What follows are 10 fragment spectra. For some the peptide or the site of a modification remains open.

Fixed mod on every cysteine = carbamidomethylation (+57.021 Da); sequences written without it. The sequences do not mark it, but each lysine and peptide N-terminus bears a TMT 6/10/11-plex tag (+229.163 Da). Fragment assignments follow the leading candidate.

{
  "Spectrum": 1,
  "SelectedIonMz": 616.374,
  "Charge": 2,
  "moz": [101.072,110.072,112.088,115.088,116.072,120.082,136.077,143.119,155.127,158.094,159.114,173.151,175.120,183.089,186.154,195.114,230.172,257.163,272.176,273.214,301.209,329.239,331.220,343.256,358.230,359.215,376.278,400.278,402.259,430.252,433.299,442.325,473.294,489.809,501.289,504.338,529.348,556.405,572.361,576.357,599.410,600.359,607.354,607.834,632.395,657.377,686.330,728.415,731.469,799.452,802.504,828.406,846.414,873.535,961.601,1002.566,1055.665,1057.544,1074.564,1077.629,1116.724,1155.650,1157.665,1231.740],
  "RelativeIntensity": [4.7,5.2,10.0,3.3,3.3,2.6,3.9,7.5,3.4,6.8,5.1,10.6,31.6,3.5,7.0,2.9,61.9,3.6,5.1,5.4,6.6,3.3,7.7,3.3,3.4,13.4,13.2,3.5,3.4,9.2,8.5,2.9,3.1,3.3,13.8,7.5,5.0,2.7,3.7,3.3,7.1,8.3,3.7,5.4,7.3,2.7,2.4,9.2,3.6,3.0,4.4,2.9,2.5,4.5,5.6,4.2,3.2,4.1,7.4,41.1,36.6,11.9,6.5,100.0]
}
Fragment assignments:
  376.278 y1
  433.299 y2
  504.338 y3
  632.395 y4
  731.469 y5
  802.504 y6
  873.535 y7
  359.215 b1
  430.252 b2
  501.289 b3
  600.359 b4
  728.415 b5
  799.452 b6
  331.220 a1
  402.259 a2
  473.294 a3
  572.361 a4
  1231.740 p
  101.072 Q immonium
  230.172 intact tag
Best hit: EAAVQAGK, probability 99%
Molecular formula: C48[13C]8H96N12[15N]2O16; Protein match: Nitrous-oxide reductase (nosZ, Q59105)

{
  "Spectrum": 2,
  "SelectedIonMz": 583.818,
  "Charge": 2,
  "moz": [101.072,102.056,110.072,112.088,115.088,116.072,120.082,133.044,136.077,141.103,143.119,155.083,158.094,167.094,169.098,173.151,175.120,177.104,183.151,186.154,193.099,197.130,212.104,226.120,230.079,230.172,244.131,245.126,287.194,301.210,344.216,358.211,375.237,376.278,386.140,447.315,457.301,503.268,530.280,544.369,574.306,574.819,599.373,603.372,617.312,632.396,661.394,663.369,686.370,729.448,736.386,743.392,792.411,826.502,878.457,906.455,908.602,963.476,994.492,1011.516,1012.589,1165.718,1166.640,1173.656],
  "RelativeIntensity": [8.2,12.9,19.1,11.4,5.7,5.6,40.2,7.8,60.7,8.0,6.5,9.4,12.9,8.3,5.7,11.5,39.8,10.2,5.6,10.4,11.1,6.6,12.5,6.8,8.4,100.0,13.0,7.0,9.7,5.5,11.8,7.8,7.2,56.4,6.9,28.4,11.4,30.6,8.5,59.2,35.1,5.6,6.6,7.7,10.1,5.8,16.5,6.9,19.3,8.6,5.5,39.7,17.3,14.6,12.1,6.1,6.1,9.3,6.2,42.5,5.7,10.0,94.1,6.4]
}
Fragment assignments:
  175.120 y1
  375.237 y3
  287.194 b1
  663.369 b5
  792.411 b6
  158.094 y1-NH3
  245.126 y2-NH3
  358.211 y3-NH3
  244.131 y4-NH3 2+
  574.819 p-H2O 2+
  1166.640 p
  102.056 E immonium
  112.088 R-NH3 immonium
  120.082 F immonium
  230.172 intact tag
Best hit: GFAGTELSR, probability 40%; alternatively other, probability 60%

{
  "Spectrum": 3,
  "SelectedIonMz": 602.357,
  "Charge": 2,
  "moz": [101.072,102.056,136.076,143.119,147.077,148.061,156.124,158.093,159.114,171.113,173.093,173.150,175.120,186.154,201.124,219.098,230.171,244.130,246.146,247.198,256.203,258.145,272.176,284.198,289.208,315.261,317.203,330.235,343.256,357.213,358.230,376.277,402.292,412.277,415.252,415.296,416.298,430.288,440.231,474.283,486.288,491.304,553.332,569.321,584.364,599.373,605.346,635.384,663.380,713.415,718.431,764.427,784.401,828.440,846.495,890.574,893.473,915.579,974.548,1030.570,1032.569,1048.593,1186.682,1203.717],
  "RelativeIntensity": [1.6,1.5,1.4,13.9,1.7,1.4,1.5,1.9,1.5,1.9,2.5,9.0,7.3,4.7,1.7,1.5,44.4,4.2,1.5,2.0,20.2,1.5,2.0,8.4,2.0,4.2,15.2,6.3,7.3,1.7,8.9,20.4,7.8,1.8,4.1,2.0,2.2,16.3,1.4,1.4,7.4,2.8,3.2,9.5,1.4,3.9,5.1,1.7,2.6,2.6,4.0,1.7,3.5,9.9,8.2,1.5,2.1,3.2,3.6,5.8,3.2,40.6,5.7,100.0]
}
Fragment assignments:
  376.277 y1
  491.304 y2
  605.346 y3
  718.431 y4
  846.495 y6
  358.230 b1
  415.252 b2
  486.288 b3
  599.373 b4
  713.415 b5
  828.440 b6
  330.235 a1
  1203.717 p
  101.072 Q immonium
  230.171 intact tag
Best hit: QGALNDK, probability 99%
Molecular formula: C46[13C]8H92N12[15N]2O16; Protein match: sn-glycerol-3-phosphate-binding periplasmic protein UgpB (ugpB, Q0K995)

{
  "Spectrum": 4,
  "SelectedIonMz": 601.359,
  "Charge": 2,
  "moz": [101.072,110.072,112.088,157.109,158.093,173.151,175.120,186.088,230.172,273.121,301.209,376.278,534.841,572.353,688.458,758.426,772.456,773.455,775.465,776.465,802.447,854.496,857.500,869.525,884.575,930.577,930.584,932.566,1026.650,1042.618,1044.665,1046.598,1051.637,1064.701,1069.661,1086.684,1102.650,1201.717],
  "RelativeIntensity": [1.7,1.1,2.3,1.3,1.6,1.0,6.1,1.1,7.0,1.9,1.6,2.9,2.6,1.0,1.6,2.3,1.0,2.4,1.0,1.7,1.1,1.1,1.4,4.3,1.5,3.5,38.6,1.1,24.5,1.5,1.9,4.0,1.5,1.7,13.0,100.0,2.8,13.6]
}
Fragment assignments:
  175.120 y1
  572.353 y6
  802.447 y8
  301.209 b1
  758.426 b6
  857.500 b7
  157.109 y1-H2O
  158.093 y1-NH3
  1201.717 p
  112.088 R-NH3 immonium
  230.172 intact tag
Best hit: AVTQ(deam)AGVVAR, probability 90%
Molecular formula: C49[13C]4H93N14[15N]O16; Protein match: Acetoin:2,6-dichlorophenolindophenol oxidoreductase subunit alpha (acoA, P27745)

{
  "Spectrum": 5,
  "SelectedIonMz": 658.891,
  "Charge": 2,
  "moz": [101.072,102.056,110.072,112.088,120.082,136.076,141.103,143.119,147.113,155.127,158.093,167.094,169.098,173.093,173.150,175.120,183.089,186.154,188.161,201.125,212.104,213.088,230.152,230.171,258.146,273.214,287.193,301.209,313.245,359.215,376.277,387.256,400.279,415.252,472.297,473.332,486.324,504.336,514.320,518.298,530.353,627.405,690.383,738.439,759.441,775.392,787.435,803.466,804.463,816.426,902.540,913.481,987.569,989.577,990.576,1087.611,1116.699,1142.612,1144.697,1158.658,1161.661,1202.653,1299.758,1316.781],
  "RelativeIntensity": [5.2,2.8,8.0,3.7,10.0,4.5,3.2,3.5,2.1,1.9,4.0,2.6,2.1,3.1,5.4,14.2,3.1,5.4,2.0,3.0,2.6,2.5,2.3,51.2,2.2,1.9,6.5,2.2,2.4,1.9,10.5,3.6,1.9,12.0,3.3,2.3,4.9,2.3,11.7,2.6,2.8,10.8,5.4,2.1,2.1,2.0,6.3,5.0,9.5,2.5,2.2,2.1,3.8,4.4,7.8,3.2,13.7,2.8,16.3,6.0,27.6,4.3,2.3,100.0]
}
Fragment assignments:
  173.093 y2
  530.353 y3
  690.383 y4
  803.466 y5
  902.540 y6
  287.193 b1
  415.252 b2
  514.320 b3
  627.405 b4
  787.435 b5
  1144.697 b6
  387.256 a2
  486.324 a3
  759.441 a5
  1116.699 a6
  1316.781 p
  101.072 Q immonium
  230.171 intact tag
Best hit: GQVLCKPG, probability 99%
Molecular formula: C52[13C]8H103N13[15N]2O15S; Protein match: Elongation factor Tu (tuf1, Q0K5Z9)

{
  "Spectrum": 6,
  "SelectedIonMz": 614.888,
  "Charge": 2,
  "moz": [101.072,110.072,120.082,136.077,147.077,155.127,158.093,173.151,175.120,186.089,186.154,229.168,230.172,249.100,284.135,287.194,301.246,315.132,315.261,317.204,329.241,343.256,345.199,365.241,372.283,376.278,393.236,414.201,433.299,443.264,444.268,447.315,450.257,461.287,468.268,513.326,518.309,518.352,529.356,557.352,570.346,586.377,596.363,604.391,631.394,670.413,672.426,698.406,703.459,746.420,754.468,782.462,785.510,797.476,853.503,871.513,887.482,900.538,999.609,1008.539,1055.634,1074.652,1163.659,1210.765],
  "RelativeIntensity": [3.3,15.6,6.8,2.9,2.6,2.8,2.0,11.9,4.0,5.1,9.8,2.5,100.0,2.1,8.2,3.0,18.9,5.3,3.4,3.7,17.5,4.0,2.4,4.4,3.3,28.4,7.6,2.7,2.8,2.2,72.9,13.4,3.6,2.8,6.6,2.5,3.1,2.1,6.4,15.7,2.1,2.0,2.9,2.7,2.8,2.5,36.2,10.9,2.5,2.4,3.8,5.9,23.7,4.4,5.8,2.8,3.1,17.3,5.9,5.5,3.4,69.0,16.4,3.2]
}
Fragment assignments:
  376.278 y1
  447.315 y2
  518.352 y3
  672.426 y5
  785.510 y6
  900.538 y7
  329.241 b1
  444.268 b2
  557.352 b3
  782.462 b6
  853.503 b7
  596.363 b4-H2O
  301.246 a1
  529.356 a3
  754.468 a6
  230.172 intact tag
Best hit: VDIGPAAK, probability 99%
Molecular formula: C50[13C]8H99N11[15N]2O15; Protein match: ABC transporter substrate-binding protein (H16_A1399, Q0KBT6)

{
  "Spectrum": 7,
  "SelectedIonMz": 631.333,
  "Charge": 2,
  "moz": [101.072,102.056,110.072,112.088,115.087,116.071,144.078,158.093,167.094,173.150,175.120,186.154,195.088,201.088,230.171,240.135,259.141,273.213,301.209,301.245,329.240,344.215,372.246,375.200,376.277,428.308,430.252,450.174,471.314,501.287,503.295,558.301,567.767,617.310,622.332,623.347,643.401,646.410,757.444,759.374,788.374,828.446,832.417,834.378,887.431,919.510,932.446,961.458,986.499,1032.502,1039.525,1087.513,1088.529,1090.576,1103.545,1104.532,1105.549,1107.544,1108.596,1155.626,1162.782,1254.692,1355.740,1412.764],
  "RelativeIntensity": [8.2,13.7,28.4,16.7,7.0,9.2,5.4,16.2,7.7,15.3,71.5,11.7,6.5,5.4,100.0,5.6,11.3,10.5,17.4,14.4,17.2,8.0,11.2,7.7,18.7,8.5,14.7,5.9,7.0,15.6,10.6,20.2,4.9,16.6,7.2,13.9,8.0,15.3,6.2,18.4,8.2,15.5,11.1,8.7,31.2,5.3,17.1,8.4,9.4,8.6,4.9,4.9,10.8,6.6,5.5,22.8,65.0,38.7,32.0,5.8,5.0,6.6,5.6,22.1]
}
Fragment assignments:
  175.120 y1
  503.295 y4
  832.417 y7
  961.458 y8
  301.209 b1
  430.252 b2
  501.287 b3
  759.374 b5
  887.431 b6
  986.499 b7
  158.093 y1-NH3
  259.141 y2-NH3
  273.213 a1
  622.332 p-H2O 2+
  101.072 Q immonium
  102.056 E immonium
  112.088 R-NH3 immonium
  230.171 intact tag
Best hit: AEAEQ(deam)QVTR, probability 98%
Molecular formula: C49[13C]4H89N14[15N]O20; Protein match: ATP synthase subunit b (atpF, Q0K5M3)

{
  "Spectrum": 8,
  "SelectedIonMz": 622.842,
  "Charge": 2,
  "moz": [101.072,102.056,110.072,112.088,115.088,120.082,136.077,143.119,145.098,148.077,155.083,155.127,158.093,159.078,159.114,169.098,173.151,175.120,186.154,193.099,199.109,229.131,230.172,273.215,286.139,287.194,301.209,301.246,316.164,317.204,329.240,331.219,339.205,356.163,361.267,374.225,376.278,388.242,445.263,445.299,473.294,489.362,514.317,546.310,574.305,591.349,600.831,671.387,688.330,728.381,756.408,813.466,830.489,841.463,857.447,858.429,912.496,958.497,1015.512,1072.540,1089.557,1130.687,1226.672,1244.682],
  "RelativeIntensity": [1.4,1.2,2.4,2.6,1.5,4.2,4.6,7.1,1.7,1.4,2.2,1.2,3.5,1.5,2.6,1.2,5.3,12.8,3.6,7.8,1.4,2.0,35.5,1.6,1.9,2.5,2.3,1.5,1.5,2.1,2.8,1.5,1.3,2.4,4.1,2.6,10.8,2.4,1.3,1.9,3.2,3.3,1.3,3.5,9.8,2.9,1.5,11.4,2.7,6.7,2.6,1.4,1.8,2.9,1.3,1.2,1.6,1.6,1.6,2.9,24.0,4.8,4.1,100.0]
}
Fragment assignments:
  175.120 y1
  671.387 y7
  857.447 y9
  958.497 y10
  287.194 b1
  388.242 b2
  445.263 b3
  574.305 b4
  728.381 b6
  841.463 b7
  912.496 b8
  158.093 y1-NH3
  229.131 y2-NH3
  316.164 y3-NH3
  546.310 a4
  813.466 a7
  1244.682 p
  102.056 E immonium
  112.088 R-NH3 immonium
  230.172 intact tag
Best hit: GTGEPGLASAR, probability 99%
Molecular formula: C49[13C]4H90N15[15N]O18; Protein match: Arginine biosynthesis bifunctional protein ArgJ (argJ, Q0K6N4)

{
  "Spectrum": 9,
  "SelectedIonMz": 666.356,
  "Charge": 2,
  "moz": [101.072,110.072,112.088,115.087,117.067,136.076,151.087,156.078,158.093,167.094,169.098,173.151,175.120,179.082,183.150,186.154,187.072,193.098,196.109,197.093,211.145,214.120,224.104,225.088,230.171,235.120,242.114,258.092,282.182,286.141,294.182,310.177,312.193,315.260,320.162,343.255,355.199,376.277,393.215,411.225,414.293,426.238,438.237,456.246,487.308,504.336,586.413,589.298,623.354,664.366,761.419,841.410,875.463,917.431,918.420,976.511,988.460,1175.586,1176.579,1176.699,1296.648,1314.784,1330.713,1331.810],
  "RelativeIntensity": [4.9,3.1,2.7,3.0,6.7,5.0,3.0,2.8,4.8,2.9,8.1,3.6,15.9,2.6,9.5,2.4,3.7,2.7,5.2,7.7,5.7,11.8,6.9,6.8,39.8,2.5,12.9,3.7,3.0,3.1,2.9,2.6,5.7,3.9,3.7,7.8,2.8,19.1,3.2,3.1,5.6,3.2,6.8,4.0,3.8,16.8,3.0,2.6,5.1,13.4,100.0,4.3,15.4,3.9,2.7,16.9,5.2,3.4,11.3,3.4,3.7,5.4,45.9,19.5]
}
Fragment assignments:
  175.120 y1
  917.431 y9
  988.460 y10
  343.255 b1
  414.293 b2
  158.093 y1-NH3
  315.260 a1
  1330.713 p
  101.072 Q immonium
  112.088 R-NH3 immonium
  230.171 intact tag
Best hit: LAPACAQSGAR isolated at M+1, probability 40%; alternatively other, probability 60%

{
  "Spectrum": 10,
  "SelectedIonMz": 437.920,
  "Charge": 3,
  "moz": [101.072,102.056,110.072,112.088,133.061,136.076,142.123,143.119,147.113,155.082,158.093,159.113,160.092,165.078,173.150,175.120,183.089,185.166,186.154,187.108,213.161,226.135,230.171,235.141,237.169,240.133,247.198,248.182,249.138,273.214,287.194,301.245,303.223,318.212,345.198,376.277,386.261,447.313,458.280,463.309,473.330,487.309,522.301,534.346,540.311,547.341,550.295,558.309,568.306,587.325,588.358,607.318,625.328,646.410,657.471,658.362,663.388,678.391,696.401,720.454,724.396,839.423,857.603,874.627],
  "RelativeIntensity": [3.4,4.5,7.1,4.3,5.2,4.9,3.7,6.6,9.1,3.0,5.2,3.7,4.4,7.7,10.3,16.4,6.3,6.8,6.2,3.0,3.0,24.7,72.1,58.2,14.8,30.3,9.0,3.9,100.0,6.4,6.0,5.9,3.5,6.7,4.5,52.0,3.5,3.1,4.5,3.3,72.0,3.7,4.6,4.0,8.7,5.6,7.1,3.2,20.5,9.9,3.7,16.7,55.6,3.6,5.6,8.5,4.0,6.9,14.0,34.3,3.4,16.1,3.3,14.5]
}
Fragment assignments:
  376.277 y1
  473.330 y2
  237.169 y2 2+
  588.358 y3
  287.194 b1
  249.138 b3 2+
  724.396 b5
  839.423 b6
  240.133 b3-H2O 2+
  696.401 a5
  110.072 H immonium
  230.171 intact tag
Best hit: GGH(ox)NIDPK, probability 30%; alternatively other, probability 70%

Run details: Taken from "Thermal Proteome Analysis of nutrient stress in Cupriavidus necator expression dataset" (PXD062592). The biological source of the sample is Cupriavidus necator H16. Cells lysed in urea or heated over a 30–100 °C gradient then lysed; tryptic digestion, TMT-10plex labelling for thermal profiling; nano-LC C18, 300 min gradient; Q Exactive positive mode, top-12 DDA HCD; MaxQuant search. Proteins were digested with trypsin. The measurements were made on Q Exactive. Fragments with a clear isotope pattern were recalculated as singly charged ions.